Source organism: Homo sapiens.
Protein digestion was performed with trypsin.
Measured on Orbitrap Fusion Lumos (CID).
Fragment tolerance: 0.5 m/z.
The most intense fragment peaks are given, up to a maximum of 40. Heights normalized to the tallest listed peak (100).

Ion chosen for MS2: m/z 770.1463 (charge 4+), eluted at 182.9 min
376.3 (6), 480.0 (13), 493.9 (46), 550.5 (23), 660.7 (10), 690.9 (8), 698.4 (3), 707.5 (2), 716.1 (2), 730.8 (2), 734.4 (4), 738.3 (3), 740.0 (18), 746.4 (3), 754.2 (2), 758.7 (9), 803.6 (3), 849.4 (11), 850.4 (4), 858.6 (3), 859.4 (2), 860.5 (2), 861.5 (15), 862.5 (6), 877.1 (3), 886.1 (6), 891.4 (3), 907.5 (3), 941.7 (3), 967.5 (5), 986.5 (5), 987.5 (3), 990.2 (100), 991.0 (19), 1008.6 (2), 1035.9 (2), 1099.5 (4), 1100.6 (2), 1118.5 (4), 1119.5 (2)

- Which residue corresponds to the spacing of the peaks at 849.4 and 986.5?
  It works out to 137.1, which fits histidine (H) (residue mass 137.1).

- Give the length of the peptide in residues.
  Length: 21 residues.

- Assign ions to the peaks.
  376.3 (y1 +K(+229.16)), 861.5 (y5), 1008.6 (y6 +F), 803.6 (y11^2), 941.7 (y13^2 +YI), 990.2 (y14^2 +P), 660.7 (y14^3), 734.4 (b4), 849.4 (b5 +D), 986.5 (b6 +H), 493.9 (b6^2), 1099.5 (b7 +I), 550.5 (b7^2), 740.0 (b16^3), 850.4 (b5 M+1), 862.5 (y5 M+1), 987.5 (b6 M+1), 1100.6 (b7 M+1)

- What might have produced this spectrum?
  (+229.16)-FVEEDHIPYINAFQHFPEQMK(+229.16)
ID confidence: confident, 99%
Alternative assignments: -